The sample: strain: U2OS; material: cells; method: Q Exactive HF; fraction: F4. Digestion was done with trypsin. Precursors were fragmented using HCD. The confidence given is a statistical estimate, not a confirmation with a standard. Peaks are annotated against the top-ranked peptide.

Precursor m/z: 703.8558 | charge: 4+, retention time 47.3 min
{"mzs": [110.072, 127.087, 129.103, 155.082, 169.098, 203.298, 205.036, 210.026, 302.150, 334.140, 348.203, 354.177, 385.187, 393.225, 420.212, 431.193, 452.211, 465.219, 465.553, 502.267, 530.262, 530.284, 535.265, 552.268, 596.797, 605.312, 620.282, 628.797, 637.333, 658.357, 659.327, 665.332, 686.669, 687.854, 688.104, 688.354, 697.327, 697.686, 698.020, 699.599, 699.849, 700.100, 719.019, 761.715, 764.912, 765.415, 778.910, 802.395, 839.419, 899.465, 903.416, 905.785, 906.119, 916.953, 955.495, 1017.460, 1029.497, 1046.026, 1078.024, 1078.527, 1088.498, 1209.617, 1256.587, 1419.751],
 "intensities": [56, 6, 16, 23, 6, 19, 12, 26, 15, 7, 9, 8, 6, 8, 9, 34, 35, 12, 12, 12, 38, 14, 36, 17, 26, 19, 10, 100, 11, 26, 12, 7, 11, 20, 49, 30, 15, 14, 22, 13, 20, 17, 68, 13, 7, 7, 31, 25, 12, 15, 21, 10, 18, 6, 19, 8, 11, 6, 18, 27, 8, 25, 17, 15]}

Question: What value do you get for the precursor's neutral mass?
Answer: A neutral mass of 2811.394 Da follows from (m/z − 1.00728) × 4.

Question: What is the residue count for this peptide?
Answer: 25 amino acid residues.

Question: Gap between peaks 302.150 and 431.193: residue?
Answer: Taking the difference yields 129.043, in agreement with glutamate (E), residue mass 129.043.

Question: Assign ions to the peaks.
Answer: 393.23 y3 +FAR; 530.28 y4 +H; 659.33 y5 +E; 903.42 y7 +PM(+15.99); 452.21 y7++; 1017.46 y8 +N; 1088.50 y9 +A; 1256.59 y11 +PA; 628.80 y11++; 697.33 y12++ +H; 465.22 y12+++; 802.40 y14++ +PL; 535.27 y14+++; 1029.50 y18++; 686.67 y18+++; 1078.02 y19++ +P; 719.02 y19+++; 665.33 y23++++; 905.79 y24+++ +G; 155.08 b2 +PG; 302.15 b3 +F; 431.19 b4 +E; 530.26 b5 +V; 658.36 b6 +K; 1209.62 b11; 605.31 b11++; 1419.75 b13 +PL; 778.91 b14++ +H; 955.50 b18++; 637.33 b18+++; 761.72 b21+++ +PM(+15.99)E; 839.42 y7-CH4SO; 420.21 y7-CH4SO++; 620.28 y11-NH3++; 1046.03 y19-CH4SO++; 596.80 b11-NH3++; 127.09 a2; 502.27 a5; 687.85 p-CH4SO++++; 699.60 p-NH3++++; 169.10 internal PA; 334.14 internal GFE; 348.20 internal PLH; 354.18 internal PAAN; 552.27 internal PPELD; 110.07 immonium H; 465.55 y12+++ isotope; 688.10 p-CH4SO++++ isotope; 688.35 p-CH4SO++++ 2nd isotope; 699.85 p-NH3++++ isotope; 700.10 p-NH3++++ 2nd isotope; 906.12 y24+++ isotope; 1078.53 y19++ isotope

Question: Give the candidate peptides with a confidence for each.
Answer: PGFEVKPPELDPLHPAANPM(+15.99)EHFAR, 99%